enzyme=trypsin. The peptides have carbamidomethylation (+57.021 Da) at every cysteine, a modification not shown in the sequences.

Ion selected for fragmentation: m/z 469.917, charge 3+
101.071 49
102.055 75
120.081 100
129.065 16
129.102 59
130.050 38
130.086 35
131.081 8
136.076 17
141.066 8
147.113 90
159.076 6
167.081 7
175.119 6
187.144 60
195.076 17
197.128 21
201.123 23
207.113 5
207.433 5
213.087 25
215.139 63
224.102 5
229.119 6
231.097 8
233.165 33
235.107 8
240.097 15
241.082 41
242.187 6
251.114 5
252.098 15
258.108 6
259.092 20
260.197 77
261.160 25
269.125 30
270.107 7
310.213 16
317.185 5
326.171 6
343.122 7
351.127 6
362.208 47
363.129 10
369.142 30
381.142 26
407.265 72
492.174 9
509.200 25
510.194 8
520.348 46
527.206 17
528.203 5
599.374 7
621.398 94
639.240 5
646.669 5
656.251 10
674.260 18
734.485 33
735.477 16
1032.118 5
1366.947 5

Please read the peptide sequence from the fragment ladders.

The precursor appears at m/z 469.917 with charge 3+; its neutral mass is 1406.729 Da.

We read the y series from the C-terminus, starting from water plus a proton (19.018):
y1 147.113: +128.095 = K
y2 260.197: +113.084 = L/I
y3 407.265: +147.068 = F
y4 520.348: +113.083 = L/I
y5 621.398: +101.050 = T
y6 734.485: +113.087 = L/I
What remains between the final y ion and the whole peptide (MH+)? 673.25 = a gap, left open

b series, N-terminal end first, starting from the mass of a proton (1.007):
b2 259.092: +258.085 = perhaps E + E
b? 674.260: +415.168 = a gap, left open

Result: <258.085><415.168>LTLFLK, incomplete where a mass is shown. L is written for L/I.

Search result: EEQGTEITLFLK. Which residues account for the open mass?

Gap 258.085 -> EE (258.085)
Gap 415.168 -> QGTE (415.170)
Whole peptide: calculated 1406.729 Da, measured 1406.729.

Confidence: very strong
Fragment assignments: 101.071 is immonium Q; 102.055 is a1+; 120.081 is immonium F; 129.102 is y1-H2O+; 130.086 is y1-NH3+; 131.081 is GT-CO internal; 141.066 is GT-H2O internal; 147.113 is y1+; 159.076 is GT internal; 187.144 is IT-CO internal; 197.128 is IT-H2O internal; 215.139 is IT internal; 231.097 is a2+; 233.165 is LF-CO internal; 240.097 is EQ-H2O internal; 241.082 is b2-H2O+; 242.187 is y2-H2O+; 258.108 is EQ internal; 259.092 is b2+; 260.197 is y2+; 261.160 is LF internal; 362.208 is TLF internal; 369.142 is b3-H2O+; 407.265 is y3+; 520.348 is y4+; 527.206 is b5-H2O+; 621.398 is y5+; 656.251 is b6-H2O+; 674.260 is b6+; 734.485 is y6+